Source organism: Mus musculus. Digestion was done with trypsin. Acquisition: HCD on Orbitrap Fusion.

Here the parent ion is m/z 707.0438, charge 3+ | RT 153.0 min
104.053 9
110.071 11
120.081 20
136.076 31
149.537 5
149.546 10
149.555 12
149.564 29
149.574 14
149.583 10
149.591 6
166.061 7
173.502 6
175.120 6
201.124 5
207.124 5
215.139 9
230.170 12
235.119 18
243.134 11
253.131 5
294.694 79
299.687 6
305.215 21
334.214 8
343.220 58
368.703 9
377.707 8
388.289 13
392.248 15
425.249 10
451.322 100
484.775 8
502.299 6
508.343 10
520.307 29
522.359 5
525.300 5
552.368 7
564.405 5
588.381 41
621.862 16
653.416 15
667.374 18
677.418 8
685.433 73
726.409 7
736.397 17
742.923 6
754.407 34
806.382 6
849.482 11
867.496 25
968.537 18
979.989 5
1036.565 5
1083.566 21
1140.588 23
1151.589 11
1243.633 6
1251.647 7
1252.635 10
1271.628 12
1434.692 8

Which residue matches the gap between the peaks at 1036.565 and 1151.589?
gap=115.024; residue=asparagine (N) with deamidation; residue mass=115.027

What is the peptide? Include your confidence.
[+304.2071]-SQFSLTN[+0.9840]GMYPHK[+304.2071]
Confidence in the match: 99%

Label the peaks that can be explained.
| m/z | ion |
|---|---|
| 104.05 | imm(M) |
| 110.07 | imm(H) |
| 120.08 | imm(F) |
| 136.08 | imm(Y) |
| 201.12 | int. SL |
| 207.12 | int. PH-CO |
| 215.14 | int. LT |
| 235.12 | int. PH |
| 294.69 | y2(2+) |
| 305.22 | tag ion |
| 343.22 | y3(2+) |
| 392.25 | b1 |
| 451.32 | y1 |
| 502.30 | b2-H2O |
| 520.31 | b2 |
| 588.38 | y2 |
| 667.37 | b3 |
| 685.43 | y3 |
| 726.41 | a4 |
| 736.40 | b4-H2O |
| 754.41 | b4 |
| 849.48 | b5-H2O |
| 867.50 | b5 |
| 968.54 | b6 |
| 1036.57 | y6 |
| 1083.57 | b7 |
| 1140.59 | b8 |
| 1151.59 | y7 |
| 1243.63 | a9 |
| 1252.64 | y8 |
| 1271.63 | b9 |
| 1434.69 | b10 |

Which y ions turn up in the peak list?
y1, y2, y3, y6, y7 and y8.

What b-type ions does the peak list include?
b1, b2, b3, b4, b5, b6, b7, b8, b9 and b10.

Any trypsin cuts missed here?
Zero.